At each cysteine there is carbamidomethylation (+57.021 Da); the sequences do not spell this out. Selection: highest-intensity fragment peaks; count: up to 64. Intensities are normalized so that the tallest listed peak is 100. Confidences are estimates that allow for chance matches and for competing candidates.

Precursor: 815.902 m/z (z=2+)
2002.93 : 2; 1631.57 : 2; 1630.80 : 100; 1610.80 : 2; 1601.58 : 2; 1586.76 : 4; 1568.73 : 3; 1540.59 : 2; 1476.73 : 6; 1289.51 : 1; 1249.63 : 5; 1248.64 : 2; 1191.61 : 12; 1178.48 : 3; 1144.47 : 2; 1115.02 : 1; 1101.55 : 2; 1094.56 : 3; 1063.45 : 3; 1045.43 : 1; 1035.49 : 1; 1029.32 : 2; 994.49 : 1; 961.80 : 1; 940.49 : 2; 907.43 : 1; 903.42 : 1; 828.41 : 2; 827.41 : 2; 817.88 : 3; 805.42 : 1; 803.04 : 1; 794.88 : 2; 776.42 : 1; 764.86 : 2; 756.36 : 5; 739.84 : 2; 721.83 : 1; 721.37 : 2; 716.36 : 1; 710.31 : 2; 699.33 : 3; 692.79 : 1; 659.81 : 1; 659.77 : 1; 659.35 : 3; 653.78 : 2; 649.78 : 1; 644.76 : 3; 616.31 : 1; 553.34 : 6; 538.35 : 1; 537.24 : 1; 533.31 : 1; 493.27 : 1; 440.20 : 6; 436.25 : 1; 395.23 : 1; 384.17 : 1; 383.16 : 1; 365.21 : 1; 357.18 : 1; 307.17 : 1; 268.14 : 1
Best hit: PGPMGPPGLAGPPGESGR
Estimated probability: 90%
Modified residues: none
Theoretical neutral mass: 1629.7933 Da
Intensity explained: 59%
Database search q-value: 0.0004
Species: Mus musculus
Termini: one end was not made by the enzyme
Stretches of unproven order: P1-G2, P3-M4, P7-G8, G11-R18
Assignments: 440.20 b(5); 537.24 b(6); 616.31 y(14)-NH3^2+; 756.36 y(8); 827.41 y(9); 940.49 y(10); 1094.56 y(12); 1191.61 y(13); 1248.64 y(14); 1476.73 y(16); 1630.80 precursor

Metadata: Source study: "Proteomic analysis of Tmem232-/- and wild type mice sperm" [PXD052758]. The origin of the sample is Mus musculus. Sample details: material: sperm from caudal epididymis; time: 8 weeks old; multiplexed genotypes: Tmem232 knockout and wild type. Digestion of the proteins employed trypsin. Mass spectrometer: timsTOF Pro. Processing: isotope clusters collapsed and converted to charge 1; other peaks left as measured.